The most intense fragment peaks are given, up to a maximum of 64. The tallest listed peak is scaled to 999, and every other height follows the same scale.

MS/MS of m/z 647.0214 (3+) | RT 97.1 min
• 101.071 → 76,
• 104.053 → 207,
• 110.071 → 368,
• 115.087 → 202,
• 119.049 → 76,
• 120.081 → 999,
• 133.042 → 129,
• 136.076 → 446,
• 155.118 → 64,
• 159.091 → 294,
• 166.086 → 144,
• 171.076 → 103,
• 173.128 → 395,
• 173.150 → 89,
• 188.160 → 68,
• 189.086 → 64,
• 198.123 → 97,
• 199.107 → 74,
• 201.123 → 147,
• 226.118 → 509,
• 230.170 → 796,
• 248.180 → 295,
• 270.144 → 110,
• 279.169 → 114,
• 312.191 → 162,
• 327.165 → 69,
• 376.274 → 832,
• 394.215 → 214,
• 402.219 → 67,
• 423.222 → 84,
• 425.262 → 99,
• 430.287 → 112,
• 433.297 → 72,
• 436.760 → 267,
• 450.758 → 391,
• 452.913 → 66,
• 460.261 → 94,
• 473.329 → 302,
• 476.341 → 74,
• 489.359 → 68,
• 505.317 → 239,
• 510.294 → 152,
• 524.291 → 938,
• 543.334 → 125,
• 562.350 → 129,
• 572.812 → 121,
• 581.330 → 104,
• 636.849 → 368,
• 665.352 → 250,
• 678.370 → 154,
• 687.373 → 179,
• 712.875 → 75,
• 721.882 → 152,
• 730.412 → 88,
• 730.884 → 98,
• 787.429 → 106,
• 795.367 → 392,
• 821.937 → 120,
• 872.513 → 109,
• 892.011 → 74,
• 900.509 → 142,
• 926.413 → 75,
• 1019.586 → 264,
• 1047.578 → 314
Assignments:
101.071: Imm-Q
120.081: Imm-F
166.086: y1+
230.170: whole tag
279.169: y2+
327.165: int PQT
394.215: b5++
450.758: b6++
524.291: b7++
572.812: b8++
636.849: b9++
678.370: b10-H2O++
687.373: b10++
721.882: b11-H2O++
730.884: b11++
787.429: b5+
821.937: b13-H2O++
872.513: a6+
900.509: b6+
1019.586: a7+
1047.578: b7+
Hits:
  [TMT6plex]-RDTANLFPQTSLSLF 99%
PTMs: a TMT 6/10/11-plex tag on the N-terminus
Chemical formula: C85[13C]4H140N21[15N]O26
Protein match: ferroxidase (CP, A0A3Q1NJB1)
Neutral mass: 1938.042 Da
Peptide ends: one end was not made by the enzyme
Residues whose order the peaks leave open: R1-N5, L12-S13

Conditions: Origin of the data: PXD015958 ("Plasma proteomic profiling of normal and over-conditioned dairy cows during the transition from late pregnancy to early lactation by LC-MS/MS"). The biological source of the sample is Bos taurus. The enzyme used for digestion was trypsin. Data acquired on Q Exactive Plus.